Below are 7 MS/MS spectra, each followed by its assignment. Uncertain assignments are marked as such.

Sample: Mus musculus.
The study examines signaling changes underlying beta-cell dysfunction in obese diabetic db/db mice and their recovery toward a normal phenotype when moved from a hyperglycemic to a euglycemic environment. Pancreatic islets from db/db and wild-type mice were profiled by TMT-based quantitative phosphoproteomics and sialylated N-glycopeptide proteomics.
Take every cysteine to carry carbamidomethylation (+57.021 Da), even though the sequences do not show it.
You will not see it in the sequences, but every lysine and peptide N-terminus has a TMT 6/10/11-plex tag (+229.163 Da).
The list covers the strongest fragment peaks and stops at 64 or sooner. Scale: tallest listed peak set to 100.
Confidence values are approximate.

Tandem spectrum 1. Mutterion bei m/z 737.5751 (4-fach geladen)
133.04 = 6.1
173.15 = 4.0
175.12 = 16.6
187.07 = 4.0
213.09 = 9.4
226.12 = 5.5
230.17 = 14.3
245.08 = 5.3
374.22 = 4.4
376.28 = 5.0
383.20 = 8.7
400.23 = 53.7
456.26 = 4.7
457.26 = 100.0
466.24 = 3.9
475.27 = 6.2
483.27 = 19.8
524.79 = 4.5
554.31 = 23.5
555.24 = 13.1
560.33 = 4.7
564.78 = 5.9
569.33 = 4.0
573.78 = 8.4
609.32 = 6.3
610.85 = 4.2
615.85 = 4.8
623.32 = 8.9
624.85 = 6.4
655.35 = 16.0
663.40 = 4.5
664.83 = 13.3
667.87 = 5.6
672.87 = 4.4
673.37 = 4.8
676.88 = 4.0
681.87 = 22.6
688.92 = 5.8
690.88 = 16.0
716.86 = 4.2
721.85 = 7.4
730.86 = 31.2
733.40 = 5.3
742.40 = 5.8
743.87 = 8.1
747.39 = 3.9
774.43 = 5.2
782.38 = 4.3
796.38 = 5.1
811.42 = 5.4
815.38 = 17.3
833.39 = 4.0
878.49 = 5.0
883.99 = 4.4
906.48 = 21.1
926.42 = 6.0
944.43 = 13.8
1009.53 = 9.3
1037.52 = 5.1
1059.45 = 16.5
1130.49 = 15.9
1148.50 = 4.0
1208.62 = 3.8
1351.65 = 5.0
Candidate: SGT[Phospho]PPRPGSVTNMQADECTAT[Phospho]PQR [probable]
Mods: phosphorylation on T3 and phosphorylation on T21 | Calculated mass: 2946.2605 Da
Ion assignments: 133.04 = C(cam) immonium; 175.12 = y1; 187.07 = internal AD; 226.12 = internal PQ; 230.17 = tag ion; 245.08 = internal DE; 374.22 = b2; 383.20 = y3-NH3; 400.23 = y3; 457.26 = b3-H3PO4; 483.27 = y4-H3PO4; 524.79 = b9-H3PO4(2+); 555.24 = b3; 564.78 = b9-H2O(2+); 573.78 = b9(2+); 623.32 = b10(2+); 624.85 = b11-H3PO4(2+); 655.35 = y6-H3PO4; 664.83 = b11-H2O(2+); 681.87 = b12-H3PO4(2+); 721.85 = b12-H2O(2+); 730.86 = b12(2+); 747.39 = b13-H3PO4(2+); 796.38 = b13(2+); 811.42 = b14-H3PO4(2+); 815.38 = y7-H3PO4; 944.43 = y8-H3PO4; 1059.45 = y9-H3PO4; 1130.49 = y10-H3PO4; 1148.50 = b19(2+)

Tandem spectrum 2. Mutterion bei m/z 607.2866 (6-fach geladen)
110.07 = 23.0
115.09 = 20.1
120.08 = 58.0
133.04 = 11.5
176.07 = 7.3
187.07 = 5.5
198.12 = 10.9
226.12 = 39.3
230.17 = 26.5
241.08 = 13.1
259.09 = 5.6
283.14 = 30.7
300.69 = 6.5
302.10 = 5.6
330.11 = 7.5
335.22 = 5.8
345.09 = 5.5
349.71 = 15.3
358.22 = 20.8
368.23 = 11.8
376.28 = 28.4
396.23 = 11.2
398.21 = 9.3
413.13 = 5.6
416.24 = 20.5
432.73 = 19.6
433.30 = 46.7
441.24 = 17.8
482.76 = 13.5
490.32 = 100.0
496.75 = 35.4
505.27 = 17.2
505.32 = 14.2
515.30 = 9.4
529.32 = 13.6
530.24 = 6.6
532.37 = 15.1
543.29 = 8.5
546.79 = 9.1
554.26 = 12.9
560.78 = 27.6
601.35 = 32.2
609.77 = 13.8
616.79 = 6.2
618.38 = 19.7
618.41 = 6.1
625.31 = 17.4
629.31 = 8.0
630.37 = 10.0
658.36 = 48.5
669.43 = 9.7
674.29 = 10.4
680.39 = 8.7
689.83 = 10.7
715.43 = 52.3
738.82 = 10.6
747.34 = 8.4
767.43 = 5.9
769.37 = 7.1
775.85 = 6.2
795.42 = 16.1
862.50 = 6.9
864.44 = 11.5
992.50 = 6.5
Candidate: GELEHS[Phospho]QQEEDGEEAM[Oxidation]VGTPQGLFPQGGK [secure]
Mods: phosphorylation on S6 and oxidation on M16 | Calculated mass: 3637.6649 Da
Ion assignments: 110.07 = H immonium; 120.08 = F immonium; 187.07 = internal GE; 198.12 = internal PQ-CO; 226.12 = internal PQ; 230.17 = tag ion; 241.08 = internal EE-H2O; 259.09 = internal EE; 283.14 = internal PQG; 302.10 = internal EDG; 349.71 = y5-NH3(2+); 358.22 = y5(2+); 376.28 = y1; 396.23 = internal PQGL; 398.21 = b5(2+); 416.24 = b2; 432.73 = b6-H3PO4(2+); 433.30 = y2; 490.32 = y3; 496.75 = b7-H3PO4(2+); 529.32 = b3; 543.29 = internal PQGLF; 560.78 = b8-H3PO4(2+); 601.35 = y4-NH3; 609.77 = b8(2+); 618.38 = y4; 625.31 = b9-H3PO4(2+); 630.37 = a4; 658.36 = b4; 674.29 = b9(2+); 689.83 = b10-H3PO4(2+); 715.43 = y5; 738.82 = b10(2+); 747.34 = b11-H3PO4(2+); 767.43 = a5; 775.85 = b12-H3PO4(2+); 795.42 = b5; 862.50 = y6; 864.44 = b6-H3PO4; 992.50 = b7-H3PO4

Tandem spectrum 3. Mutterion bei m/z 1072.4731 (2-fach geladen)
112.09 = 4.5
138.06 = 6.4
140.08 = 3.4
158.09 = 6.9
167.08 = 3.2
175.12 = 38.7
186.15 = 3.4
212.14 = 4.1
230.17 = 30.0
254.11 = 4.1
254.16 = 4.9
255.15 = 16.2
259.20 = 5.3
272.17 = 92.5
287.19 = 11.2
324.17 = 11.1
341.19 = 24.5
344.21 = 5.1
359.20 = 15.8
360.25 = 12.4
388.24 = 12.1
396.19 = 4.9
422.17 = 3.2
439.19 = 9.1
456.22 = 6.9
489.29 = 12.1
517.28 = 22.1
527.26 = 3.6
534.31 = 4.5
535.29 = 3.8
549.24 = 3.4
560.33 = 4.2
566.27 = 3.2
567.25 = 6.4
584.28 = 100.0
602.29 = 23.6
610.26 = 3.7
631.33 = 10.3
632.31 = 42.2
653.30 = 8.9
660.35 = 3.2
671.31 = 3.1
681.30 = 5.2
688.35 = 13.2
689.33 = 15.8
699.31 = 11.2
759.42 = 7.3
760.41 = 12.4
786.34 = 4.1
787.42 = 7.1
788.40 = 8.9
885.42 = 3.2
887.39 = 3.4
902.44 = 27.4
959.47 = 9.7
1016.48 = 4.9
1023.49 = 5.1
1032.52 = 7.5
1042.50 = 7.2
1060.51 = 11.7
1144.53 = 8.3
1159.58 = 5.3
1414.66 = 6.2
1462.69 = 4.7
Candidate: none found

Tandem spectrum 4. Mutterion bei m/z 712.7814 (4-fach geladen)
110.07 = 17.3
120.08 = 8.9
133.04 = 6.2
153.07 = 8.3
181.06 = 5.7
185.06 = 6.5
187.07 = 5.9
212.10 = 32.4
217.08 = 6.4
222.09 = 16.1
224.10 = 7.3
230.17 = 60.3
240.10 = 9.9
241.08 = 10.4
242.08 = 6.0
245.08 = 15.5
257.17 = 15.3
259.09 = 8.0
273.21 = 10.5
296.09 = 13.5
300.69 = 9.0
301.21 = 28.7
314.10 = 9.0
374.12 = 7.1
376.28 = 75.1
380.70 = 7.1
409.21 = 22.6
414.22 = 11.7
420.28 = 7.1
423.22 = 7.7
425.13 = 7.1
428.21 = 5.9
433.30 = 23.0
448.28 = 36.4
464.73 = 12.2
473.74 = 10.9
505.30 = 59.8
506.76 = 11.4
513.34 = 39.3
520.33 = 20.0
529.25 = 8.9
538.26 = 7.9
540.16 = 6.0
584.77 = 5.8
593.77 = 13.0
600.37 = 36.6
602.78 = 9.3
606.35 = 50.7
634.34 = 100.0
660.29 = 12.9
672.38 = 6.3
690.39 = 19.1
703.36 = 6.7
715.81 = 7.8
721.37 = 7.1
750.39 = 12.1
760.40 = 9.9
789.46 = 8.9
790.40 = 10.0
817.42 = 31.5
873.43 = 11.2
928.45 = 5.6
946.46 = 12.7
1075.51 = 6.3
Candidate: AFGESS[Phospho]TES[Phospho]DEDEEEGCSHK [uncertain] / AFGESS[Phospho]T[Phospho]ESDEDEEEGCSHK [outside chance] / AFGESST[Phospho]ES[Phospho]DEDEEEGCSHK [outside chance]
The peaks do not settle the modification site.
Ion assignments under the best match: 110.07 = H immonium; 120.08 = F immonium; 133.04 = C(cam) immonium; 187.07 = internal GE; 217.08 = internal ES; 230.17 = tag ion; 241.08 = internal EE-H2O; 245.08 = internal DE; 257.17 = y2(2+); 259.09 = internal EE; 273.21 = a1; 300.69 = y3(2+); 301.21 = b1; 374.12 = internal EDE; 376.28 = y1; 380.70 = y4(2+); 409.21 = y5(2+); 420.28 = a2; 448.28 = b2; 464.73 = y6-H2O(2+); 473.74 = y6(2+); 505.30 = b3; 513.34 = y2; 529.25 = y7-H2O(2+); 538.26 = y7(2+); 593.77 = y8-H2O(2+); 600.37 = y3; 602.78 = y8(2+); 606.35 = a4; 634.34 = b4; 660.29 = y9(2+); 703.36 = b5-H2O; 715.81 = y10-H2O(2+); 721.37 = b5; 760.40 = y4; 790.40 = b6-H3PO4; 817.42 = y5; 928.45 = y6-H2O; 946.46 = y6; 1075.51 = y7

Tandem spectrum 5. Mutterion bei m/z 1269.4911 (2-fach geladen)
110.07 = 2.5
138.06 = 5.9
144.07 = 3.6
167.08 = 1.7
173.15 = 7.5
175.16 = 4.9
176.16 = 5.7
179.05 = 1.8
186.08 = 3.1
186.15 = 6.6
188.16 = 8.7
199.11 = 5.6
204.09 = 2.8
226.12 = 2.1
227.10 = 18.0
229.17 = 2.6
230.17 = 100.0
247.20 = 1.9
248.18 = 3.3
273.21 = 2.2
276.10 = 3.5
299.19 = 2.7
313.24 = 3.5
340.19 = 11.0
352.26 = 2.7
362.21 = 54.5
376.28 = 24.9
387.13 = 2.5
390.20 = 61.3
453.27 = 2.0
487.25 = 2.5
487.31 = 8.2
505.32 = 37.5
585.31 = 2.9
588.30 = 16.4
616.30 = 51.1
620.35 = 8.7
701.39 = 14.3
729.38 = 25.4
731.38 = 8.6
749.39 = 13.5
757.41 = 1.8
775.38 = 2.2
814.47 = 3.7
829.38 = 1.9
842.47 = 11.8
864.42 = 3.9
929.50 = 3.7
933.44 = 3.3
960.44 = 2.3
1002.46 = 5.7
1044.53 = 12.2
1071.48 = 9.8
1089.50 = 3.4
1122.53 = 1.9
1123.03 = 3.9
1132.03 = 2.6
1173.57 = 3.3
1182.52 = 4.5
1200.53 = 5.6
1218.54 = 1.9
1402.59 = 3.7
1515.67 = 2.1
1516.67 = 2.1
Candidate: CPEILSDES[Phospho]S[Phospho]S[Phospho]DEDEK [secure]
Mods: phosphorylation on S9, phosphorylation on S10 and phosphorylation on S11 | Calculated mass: 2536.9612 Da
Ion assignments: 199.11 = internal PE-CO; 227.10 = internal PE; 230.17 = tag ion; 340.19 = internal PEI; 362.21 = a1; 376.28 = y1; 390.20 = b1; 453.27 = internal PEIL; 487.25 = b2; 487.31 = y2-H2O; 505.32 = y2; 588.30 = a3; 616.30 = b3; 620.35 = y3; 701.39 = a4; 729.38 = b4; 731.38 = y4-H2O; 749.39 = y4; 814.47 = a5; 842.47 = b5; 864.42 = y5; 929.50 = b6; 933.44 = y6-H3PO4; 1044.53 = b7; 1173.57 = b8

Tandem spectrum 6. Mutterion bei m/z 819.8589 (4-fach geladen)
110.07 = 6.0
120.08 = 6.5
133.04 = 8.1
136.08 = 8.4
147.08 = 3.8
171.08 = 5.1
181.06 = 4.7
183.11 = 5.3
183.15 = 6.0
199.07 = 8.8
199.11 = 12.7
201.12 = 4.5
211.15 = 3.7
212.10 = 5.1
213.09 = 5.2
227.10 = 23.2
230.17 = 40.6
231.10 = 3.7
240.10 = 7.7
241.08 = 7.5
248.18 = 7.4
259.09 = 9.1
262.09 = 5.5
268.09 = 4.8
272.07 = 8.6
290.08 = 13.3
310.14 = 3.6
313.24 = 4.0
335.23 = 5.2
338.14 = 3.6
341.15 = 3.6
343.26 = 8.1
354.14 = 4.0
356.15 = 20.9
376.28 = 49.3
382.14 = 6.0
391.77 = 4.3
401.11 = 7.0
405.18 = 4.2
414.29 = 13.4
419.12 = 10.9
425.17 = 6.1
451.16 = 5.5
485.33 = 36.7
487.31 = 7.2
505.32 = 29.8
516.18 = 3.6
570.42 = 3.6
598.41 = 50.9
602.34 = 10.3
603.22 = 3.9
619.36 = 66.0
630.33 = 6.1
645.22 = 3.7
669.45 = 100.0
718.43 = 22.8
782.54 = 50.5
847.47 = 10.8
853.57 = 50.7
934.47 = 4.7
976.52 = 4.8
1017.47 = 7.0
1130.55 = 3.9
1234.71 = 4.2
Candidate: LAALALASS[Phospho]ENS[Phospho]ST[Phospho]PEECEEVNEK [outside chance] / LAALALASS[Phospho]ENSS[Phospho]T[Phospho]PEECEEVNEK [outside chance] / LAALALAS[Phospho]S[Phospho]ENSST[Phospho]PEECEEVNEK [outside chance] / LAALALASSENS[Phospho]S[Phospho]T[Phospho]PEECEEVNEK [outside chance]
The peaks do not settle the modification site.
Ion assignments under the best match: 133.04 = C(cam) immonium; 199.11 = internal PE-CO; 227.10 = internal PE; 230.17 = tag ion; 231.10 = internal EE-CO; 241.08 = internal EE-H2O; 259.09 = internal EE; 262.09 = internal EC-CO; 272.07 = internal EC-H2O; 290.08 = internal EC; 338.14 = internal PEE-H2O; 343.26 = b1; 356.15 = internal PEE; 376.28 = y1; 401.11 = internal EEC-H2O; 414.29 = b2; 419.12 = internal EEC; 485.33 = b3; 487.31 = y2-H2O; 505.32 = y2; 516.18 = internal PEEC; 570.42 = a4; 598.41 = b4; 602.34 = y3-NH3; 619.36 = y3; 645.22 = internal PEECE; 669.45 = b5; 718.43 = y4; 782.54 = b6; 847.47 = y5; 853.57 = b7; 976.52 = y6

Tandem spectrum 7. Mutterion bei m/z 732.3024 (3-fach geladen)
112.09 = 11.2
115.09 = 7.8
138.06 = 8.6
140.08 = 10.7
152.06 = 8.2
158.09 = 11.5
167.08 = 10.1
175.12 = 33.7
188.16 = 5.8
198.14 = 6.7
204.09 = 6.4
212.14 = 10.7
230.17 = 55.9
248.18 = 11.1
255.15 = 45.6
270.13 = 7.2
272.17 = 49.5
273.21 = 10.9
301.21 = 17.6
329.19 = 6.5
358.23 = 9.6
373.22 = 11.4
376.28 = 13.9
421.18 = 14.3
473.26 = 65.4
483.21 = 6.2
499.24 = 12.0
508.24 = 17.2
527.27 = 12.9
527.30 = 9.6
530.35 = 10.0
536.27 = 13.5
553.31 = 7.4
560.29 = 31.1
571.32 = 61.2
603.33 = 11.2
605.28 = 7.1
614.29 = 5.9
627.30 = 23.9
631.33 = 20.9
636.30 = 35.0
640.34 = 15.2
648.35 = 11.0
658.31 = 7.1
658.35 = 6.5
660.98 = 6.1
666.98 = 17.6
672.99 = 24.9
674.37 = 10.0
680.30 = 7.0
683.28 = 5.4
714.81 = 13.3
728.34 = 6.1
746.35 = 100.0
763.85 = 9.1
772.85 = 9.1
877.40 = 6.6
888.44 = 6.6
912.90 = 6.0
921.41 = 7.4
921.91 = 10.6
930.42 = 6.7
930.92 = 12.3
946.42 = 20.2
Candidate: AGDSADMS[Phospho]PCRS[Phospho]PTTPR [probable]
Mods: phosphorylation on S8 and phosphorylation on S12 | Calculated mass: 2193.8788 Da
Ion assignments: 112.09 = R-NH3 immonium; 158.09 = y1-NH3; 175.12 = y1; 230.17 = tag ion; 255.15 = y2-NH3; 272.17 = y2; 273.21 = a1; 301.21 = b1; 358.23 = b2; 373.22 = y3; 473.26 = b3; 527.27 = y9-H3PO4(2+); 553.31 = y5-H2O; 560.29 = b4; 571.32 = y5; 603.33 = a5; 631.33 = b5; 640.34 = y6-H3PO4; 680.30 = b11-H3PO4(2+); 728.34 = b6-H2O; 746.35 = b6; 877.40 = b7; 946.42 = b8-H3PO4